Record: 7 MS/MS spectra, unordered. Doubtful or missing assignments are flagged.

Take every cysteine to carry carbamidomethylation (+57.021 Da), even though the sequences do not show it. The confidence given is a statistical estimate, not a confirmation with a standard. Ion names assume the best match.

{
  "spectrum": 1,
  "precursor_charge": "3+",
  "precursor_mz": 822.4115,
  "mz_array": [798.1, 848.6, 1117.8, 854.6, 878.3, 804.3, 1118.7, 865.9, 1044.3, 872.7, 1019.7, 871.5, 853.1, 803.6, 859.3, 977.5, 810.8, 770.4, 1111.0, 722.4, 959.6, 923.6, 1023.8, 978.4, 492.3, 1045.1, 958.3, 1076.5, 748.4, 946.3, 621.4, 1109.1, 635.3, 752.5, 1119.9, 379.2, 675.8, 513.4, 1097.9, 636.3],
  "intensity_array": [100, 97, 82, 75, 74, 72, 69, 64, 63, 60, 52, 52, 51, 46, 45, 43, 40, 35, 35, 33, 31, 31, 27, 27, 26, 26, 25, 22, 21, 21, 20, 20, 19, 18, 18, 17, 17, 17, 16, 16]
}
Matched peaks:
y14++: 798.1
y15++: 848.6
b20++: 1117.8
b19++: 1044.3
b16++: 872.7
b8: 871.5
b7: 770.4
y6: 722.4
y4: 492.3
y5: 621.4
b7-H2O: 752.5
y3: 379.2
b4: 513.4
Call: NLWVGSLTPETTESDLTELFGR - fairly high

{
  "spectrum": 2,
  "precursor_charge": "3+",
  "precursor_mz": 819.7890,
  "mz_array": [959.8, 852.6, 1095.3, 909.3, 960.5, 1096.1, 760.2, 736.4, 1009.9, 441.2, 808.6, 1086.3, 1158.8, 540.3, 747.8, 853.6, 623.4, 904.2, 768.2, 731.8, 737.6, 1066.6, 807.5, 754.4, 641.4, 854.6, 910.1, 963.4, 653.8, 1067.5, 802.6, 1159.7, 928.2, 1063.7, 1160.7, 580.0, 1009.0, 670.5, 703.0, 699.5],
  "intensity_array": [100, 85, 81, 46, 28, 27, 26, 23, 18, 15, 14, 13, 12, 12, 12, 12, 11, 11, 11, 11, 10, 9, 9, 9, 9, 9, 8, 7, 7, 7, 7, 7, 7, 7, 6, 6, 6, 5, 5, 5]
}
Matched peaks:
y18++: 959.8
y16++: 852.6
y21++: 1095.3
y17++: 909.3
y14++: 760.2
b7-H2O: 736.4
b4: 441.2
y21-H2O++: 1086.3
y10: 1158.8
b5: 540.3
b6-H2O: 623.4
y22+++: 768.2
y13++: 731.8
y20++: 1066.6
b8-H2O: 807.5
b7: 754.4
b6: 641.4
y10 M+1: 1159.7
y10++: 580.0
y19++: 1009.0
y12++: 703.0
Call: [+42.0106]-LLGDVTIANGGVM[+15.9949]PNIHNLLLPK - fairly high

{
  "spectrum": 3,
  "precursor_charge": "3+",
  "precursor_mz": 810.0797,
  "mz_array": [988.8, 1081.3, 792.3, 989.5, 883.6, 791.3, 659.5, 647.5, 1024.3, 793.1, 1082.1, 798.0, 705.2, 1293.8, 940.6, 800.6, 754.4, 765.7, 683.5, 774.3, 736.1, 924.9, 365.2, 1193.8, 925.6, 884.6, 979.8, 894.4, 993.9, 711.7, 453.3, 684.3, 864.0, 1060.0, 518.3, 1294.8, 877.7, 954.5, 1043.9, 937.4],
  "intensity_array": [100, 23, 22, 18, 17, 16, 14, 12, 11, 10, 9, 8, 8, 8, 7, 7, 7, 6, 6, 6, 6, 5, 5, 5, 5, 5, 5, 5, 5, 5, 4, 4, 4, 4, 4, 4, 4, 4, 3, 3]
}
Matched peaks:
y17++: 988.8
y19++: 1081.3
b7: 792.3
y7: 883.6
y17+++: 659.5
y11++: 647.5
y18++: 1024.3
b7 M+1: 793.1
y12++: 705.2
y11: 1293.8
y13++: 754.4
b3-NH3: 365.2
y7 M+1: 884.6
b4: 453.3
y11 M+1: 1294.8
y8: 954.5
y8-NH3: 937.4
Call: [+26.0157]-QLNAPLEEVDPEIADIIEHEK - very low

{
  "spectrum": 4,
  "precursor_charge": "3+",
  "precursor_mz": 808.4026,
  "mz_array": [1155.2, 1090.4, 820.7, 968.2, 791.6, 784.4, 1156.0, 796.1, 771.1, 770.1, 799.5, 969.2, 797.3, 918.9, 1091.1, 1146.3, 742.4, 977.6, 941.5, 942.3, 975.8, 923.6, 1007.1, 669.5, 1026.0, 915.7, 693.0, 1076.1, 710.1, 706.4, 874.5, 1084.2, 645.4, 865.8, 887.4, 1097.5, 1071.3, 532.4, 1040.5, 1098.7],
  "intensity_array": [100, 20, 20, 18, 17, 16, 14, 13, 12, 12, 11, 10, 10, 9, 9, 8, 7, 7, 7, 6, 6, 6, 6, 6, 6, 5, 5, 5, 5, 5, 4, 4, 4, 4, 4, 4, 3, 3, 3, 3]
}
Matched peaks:
b21++: 1090.4
b16++: 820.7
b19++: 968.2
y7: 784.4
b18++: 918.9
b15++: 742.4
b14++: 693.0
Call: QGN[+0.9840]GVVESEVEAALVRPVVDEEP - very low; or Q[+0.9840]GNGVVESEVEAALVRPVVDEEP - very low
These differ only in where the modification sits.

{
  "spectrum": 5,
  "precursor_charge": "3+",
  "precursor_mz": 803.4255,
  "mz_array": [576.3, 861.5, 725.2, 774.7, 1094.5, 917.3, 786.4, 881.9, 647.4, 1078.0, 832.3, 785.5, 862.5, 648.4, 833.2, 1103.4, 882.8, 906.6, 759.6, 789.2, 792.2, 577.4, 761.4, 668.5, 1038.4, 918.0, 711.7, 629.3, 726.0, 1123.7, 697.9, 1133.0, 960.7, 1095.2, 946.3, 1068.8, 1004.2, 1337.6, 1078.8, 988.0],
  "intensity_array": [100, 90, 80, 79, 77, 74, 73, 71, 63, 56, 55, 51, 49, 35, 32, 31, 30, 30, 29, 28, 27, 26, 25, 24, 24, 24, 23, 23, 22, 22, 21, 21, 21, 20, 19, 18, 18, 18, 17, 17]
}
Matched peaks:
y6: 576.3
y9: 861.5
b12++: 725.2
b13++: 774.7
b16++: 917.3
b15++ or y17++: 881.9
y7: 647.4
y20++: 1078.0
b14++: 832.3
y9 M+1: 862.5
y7 M+1: 648.4
b20++: 1103.4
b7: 906.6
b6: 759.6
y6 M+1: 577.4
b11++: 668.5
y10: 960.7
y20-H2O++: 1068.8
y19++: 1004.2
Call: [+42.0106]-LVFDEIFKEGDLVDVAGTTIGK - medium

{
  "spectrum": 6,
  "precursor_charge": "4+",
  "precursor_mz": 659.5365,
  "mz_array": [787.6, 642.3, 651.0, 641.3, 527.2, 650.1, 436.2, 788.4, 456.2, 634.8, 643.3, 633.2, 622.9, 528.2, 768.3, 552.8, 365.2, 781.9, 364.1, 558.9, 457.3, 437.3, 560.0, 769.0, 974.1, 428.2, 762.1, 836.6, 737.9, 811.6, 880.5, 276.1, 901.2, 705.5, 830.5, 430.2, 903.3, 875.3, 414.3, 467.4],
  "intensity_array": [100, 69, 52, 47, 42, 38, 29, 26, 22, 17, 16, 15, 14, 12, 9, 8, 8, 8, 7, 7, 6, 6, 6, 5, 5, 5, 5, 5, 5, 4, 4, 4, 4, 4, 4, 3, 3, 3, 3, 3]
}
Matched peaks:
b14++ or y22+++: 787.6
y7: 651.0
y7-H2O: 633.2
y21+++: 768.3
y18++: 974.1
b13++: 737.9
b2: 276.1
b4: 430.2
Call: FKGPCVSTHN[+0.9840]CANVCHNEGFGGGK - very low; or FKGPCVSTHNCAN[+0.9840]VCHNEGFGGGK - very low; or FKGPCVSTHNCANVCHN[+0.9840]EGFGGGK - very low
These differ only in where the modification sits.

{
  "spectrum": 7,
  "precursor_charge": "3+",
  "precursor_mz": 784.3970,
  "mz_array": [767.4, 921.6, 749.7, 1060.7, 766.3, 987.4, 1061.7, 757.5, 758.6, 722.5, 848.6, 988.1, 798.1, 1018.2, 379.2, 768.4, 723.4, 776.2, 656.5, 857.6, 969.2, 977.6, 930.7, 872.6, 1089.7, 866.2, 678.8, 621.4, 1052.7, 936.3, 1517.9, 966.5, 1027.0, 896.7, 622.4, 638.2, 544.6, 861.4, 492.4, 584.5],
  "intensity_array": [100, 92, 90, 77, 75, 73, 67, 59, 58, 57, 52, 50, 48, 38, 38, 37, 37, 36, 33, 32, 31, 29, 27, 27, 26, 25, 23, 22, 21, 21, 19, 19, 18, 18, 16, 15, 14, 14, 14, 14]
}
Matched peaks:
b17-H2O++: 921.6
y13++: 749.7
b19++: 1060.7
b18++: 987.4
b7: 757.5
y6: 722.5
y15++: 848.6
y14++: 798.1
y3: 379.2
b6: 656.5
b17++: 930.7
b16++: 866.2
y5: 621.4
y4: 492.4
Call: LWVGSLTPETTESDLTELFGR - fairly high

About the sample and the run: Organism: Arabidopsis thaliana. The proteins had been digested by trypsin. Instrument = LTQ Orbitrap Velos. Low-resolution MS/MS; allow 0.5 m/z on fragment masses.